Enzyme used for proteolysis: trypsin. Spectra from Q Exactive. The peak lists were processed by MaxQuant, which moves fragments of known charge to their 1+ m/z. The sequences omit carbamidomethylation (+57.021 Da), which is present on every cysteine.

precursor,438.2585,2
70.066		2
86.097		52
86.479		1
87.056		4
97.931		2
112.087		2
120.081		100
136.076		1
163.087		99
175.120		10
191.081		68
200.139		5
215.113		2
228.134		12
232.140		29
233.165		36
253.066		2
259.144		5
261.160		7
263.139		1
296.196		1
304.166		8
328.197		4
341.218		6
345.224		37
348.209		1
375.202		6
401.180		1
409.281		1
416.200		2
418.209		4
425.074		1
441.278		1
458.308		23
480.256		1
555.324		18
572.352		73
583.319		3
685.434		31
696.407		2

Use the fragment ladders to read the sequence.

The 2+ precursor at m/z 438.2585 corresponds to a neutral mass of 874.502 Da.

y ions in order from the C-terminus, measured from water plus a proton (19.018):
y1 175.120: +156.102 = R
y2 232.140: +57.020 = G
y3 345.224: +113.084 = L/I
y4 458.308: +113.084 = L/I
y5 572.352: +114.044 = N
y6 685.434: +113.082 = L/I
From the final y ion to the full peptide (MH+): 190.08 = F with the terminal +43.01

b fragments, read from the N-terminus, starting with one proton (1.007):
b1 191.081: +190.074 = F with the terminal +43.01
b2 304.166: +113.085 = L/I
b3 418.209: +114.043 = N

We match the spectrum to (carb)-FLNLIGR, calculated mass 874.502 Da. Note that the steps do not separate L from I.

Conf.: 90%
Peak labels:
y1 175.120
y2 232.140
y3 345.224
y4 458.308
y5 572.352
y6 685.434
b1 191.081
b2 304.166
b3 418.209
y2-NH3 215.113
y3-NH3 328.197
y4-NH3 441.278
y5-NH3 555.324
b3-NH3 401.180
a1 163.087
internal-LN-CO 200.139
internal-LN 228.134
internal-LNL 341.218
immonium L/I 86.097
immonium N 87.056
immonium R-NH3 112.087
immonium F 120.081